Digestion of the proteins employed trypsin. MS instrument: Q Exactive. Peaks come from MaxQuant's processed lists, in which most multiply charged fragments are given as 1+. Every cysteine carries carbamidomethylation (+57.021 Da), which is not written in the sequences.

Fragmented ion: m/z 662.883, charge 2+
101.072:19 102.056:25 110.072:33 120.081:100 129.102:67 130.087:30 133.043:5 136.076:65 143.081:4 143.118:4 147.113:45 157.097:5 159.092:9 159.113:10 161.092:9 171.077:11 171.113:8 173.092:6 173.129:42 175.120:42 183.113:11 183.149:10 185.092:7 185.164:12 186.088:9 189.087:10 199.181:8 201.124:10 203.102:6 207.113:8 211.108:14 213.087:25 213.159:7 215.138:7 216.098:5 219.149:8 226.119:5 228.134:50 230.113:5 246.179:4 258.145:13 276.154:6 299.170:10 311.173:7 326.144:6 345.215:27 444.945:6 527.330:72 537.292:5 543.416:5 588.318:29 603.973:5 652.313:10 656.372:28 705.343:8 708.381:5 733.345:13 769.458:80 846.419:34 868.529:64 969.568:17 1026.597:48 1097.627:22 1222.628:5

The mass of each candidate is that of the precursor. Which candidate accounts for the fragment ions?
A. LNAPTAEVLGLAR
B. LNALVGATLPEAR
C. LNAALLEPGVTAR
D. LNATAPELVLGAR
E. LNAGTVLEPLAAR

E, which is LNAGTVLEPLAAR. Matched b and y ions by option: 5 for A, 5 for B, 5 for C, 5 for D and 10 for E.

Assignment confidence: secure, 99%
Assigned peaks: imm E = 102.056 | y1 = 175.120 | b2-17 = 211.108 | b2 = 228.134 | internal AGT = 230.113 | internal GTV = 258.145 | b3 = 299.170 | y5 = 527.330 | y6 = 656.372 | y7 = 769.458 | y8 = 868.529 | y9 = 969.568 | y10 = 1026.597 | y11 = 1097.627